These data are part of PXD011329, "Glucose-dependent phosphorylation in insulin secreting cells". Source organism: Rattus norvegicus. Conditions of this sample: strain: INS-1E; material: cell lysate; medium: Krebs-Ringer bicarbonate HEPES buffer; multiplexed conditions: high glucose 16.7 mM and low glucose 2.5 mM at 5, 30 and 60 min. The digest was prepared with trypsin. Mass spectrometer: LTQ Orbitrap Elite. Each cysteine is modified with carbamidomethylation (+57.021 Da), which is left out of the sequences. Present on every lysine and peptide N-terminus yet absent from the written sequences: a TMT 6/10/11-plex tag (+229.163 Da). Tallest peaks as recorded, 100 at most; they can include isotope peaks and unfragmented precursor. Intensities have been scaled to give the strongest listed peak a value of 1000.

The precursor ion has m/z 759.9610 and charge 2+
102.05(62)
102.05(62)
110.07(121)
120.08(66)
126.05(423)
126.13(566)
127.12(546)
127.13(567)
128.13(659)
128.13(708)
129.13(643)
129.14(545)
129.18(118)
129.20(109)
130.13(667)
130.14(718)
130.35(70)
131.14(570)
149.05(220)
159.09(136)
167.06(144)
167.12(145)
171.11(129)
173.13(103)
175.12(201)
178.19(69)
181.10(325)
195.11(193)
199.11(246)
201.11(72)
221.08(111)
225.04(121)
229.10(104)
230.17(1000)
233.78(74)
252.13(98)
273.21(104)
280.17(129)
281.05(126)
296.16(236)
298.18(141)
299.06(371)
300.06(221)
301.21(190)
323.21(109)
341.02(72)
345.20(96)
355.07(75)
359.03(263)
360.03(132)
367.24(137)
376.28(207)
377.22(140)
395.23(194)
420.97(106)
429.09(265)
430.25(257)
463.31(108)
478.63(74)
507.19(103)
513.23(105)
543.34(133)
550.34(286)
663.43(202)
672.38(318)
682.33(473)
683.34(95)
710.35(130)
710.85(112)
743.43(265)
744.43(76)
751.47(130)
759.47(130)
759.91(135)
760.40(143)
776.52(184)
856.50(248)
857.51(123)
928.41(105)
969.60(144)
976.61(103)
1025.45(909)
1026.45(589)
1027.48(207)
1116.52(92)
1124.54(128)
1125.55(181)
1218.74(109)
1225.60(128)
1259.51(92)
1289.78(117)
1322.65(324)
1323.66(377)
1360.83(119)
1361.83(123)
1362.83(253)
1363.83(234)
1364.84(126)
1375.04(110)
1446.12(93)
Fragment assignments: y_1 (376.28); y_2 (463.31); y_3 (550.34); y_4 (663.43); y_5 (776.52); y_7 (976.61); y_9 (1218.74); b_1 (301.21); b_2 (430.25); b_3 (543.34); b_4 (672.38); b_5 (743.43); b_6 (856.50); b_7 (969.60); a_1 (273.21); p-NH3++ (751.47); cleaved tag (230.17); reporter (126.13); reporter (127.12); reporter (127.13); reporter (128.13); reporter (128.13); reporter (129.13); reporter (129.14); reporter (130.13); reporter (130.14); reporter (131.14); b_5 isotope (744.43)
Putative IDs: {"AELEALLSSK": "near certain"}
Mods: only the fixed ones
Chemical formula: C62[13C]8H121N13[15N]2O21
Calculated mass: 1517.9071 Da
Precursor mass error: +0.3 ppm
Explained intensity: 46%
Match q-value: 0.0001